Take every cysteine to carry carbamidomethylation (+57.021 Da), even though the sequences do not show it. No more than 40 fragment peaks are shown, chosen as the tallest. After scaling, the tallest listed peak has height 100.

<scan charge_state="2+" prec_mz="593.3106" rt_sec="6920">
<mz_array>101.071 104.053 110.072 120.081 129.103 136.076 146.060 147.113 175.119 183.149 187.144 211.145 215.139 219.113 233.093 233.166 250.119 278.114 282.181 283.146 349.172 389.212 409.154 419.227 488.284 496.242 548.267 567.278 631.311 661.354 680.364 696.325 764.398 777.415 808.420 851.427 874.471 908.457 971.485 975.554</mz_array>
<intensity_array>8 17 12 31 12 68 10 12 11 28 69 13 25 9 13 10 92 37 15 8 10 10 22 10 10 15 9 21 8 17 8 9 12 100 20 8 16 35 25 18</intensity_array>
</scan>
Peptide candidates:
- TLYFLESANK (confidence 99%)
Modified residues: none; Cleavages seen: 6 of 9; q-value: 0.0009; Species: Gallus gallus; Neutral mass: 1184.607 Da; Order not shown by the fragments: T1-L2, S7-N9
Ions assigned:
  147.113 y1
  419.227 y4
  548.267 y5
  661.354 y6
  808.420 y7
  971.485 y8
  215.139 b2
  129.103 y1-H2O
  187.144 a2
  120.081 F immonium
  136.076 Y immonium

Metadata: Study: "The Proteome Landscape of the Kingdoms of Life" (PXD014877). Sample details: organism: Gallus gallus; fraction: high-pH fraction 7. Digest: trypsin. Fragmentation by HCD; spectra measured on Q Exactive.